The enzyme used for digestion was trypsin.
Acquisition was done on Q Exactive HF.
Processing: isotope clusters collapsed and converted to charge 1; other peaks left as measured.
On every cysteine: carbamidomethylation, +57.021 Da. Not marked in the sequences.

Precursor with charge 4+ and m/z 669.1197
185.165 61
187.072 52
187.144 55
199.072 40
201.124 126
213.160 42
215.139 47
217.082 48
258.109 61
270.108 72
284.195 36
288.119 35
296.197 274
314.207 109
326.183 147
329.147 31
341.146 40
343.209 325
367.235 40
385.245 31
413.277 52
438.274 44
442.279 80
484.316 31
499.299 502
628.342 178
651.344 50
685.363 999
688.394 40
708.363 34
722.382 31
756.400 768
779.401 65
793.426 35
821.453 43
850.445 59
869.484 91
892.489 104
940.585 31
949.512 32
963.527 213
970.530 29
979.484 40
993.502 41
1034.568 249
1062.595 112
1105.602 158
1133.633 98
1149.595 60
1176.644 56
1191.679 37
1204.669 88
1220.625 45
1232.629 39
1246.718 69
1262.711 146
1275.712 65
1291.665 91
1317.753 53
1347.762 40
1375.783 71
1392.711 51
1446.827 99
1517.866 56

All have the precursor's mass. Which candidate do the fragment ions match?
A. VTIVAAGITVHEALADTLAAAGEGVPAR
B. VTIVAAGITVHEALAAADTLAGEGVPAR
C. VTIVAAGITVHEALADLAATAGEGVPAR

Option B. Matched b and y ion counts: 15 for A, 18 for B and 15 for C.

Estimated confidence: high, 99%
Fragment matches:
343.21: y3
442.28: y4
499.30: y5
628.34: y6
685.36: y7
756.40: y8
869.48: y9
970.53: y10
201.12: b2
314.21: b3
413.28: b4
484.32: b5
1191.68: b12
1262.71: b13
1375.78: b14
688.39: b14²⁺
1446.83: b15
1517.87: b16
326.18: y3-NH3
296.20: b3-H2O
185.17: int IV-CO
187.07: int AD
187.14: int TI-CO
199.07: int DT-H2O
213.16: int IV
215.14: int TI
217.08: int DT
258.11: int AAD
270.11: int ADT-H2O
284.20: int IVA
288.12: int ADT
329.15: int AAAD
385.25: int TIVA